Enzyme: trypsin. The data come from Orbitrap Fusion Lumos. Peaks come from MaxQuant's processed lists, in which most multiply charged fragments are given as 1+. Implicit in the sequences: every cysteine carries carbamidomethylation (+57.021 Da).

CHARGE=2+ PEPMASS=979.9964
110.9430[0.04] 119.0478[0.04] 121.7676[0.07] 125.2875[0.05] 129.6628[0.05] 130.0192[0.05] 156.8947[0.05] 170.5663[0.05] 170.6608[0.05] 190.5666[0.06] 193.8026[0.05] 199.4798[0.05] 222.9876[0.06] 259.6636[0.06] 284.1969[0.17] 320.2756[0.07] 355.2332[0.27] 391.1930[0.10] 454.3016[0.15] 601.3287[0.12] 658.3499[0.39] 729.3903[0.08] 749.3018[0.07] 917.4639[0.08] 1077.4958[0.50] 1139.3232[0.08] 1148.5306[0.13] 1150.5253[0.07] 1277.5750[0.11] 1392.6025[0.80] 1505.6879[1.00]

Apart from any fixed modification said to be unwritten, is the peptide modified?
Modifications to report: none.

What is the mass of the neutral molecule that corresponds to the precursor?
The neutral mass is 1957.978 Da, from (m/z − 1.00728) × 2.

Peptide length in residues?
Peptide length = 19 residues.

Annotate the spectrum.
284.1969 b3; 355.2332 b4; 391.1930 y3; 454.3016 b5; 601.3287 y5; 658.3499 y6; 729.3903 y7; 917.4639 y9; 1077.4958 y10; 1148.5306 y11; 1277.5750 y12; 1392.6025 y13; 1505.6879 y14

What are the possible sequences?
GILAVLDEACSTAGPITDR - high, 99%